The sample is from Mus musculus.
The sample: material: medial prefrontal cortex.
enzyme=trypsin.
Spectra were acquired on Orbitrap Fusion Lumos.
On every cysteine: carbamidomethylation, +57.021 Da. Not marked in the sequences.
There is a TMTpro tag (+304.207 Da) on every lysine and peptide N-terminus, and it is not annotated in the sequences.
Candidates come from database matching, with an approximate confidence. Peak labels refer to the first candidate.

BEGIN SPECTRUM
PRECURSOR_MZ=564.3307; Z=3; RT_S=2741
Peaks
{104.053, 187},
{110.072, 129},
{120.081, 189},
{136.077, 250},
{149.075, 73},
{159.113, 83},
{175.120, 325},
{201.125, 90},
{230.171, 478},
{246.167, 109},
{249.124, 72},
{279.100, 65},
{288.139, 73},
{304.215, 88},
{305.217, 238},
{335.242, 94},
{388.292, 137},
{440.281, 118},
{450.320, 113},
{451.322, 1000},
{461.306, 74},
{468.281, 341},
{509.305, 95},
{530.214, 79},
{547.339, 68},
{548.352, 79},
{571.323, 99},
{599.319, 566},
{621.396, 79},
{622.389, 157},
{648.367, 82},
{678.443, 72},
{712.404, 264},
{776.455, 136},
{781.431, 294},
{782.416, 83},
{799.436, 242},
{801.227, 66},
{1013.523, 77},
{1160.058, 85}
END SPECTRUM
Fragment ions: 451.322 (y1 +K); 678.443 (y3 +NL); 468.281 (b1 +Y); 599.319 (b2 +M); 712.404 (b3 +L); 799.436 (b4 +S); 1013.523 (b6 +VD); 776.455 (y4-17); 781.431 (b4-18); 440.281 (a1); 571.323 (a2); 201.125 (internal LS); 104.053 (imm M); 136.077 (imm Y); 305.217 (cleaved tag)
Suggested sequence: YMLSVDNLK - near certain
Chemical formula: C64[13C]14H129N13[15N]4O21S
Monoisotopic mass: 1689.9621 Da
Bond coverage: 6 of 8
Protein match: Dynamin-1 (Dnm1, P39053)
Residues: 563-571
Taxon: Mus musculus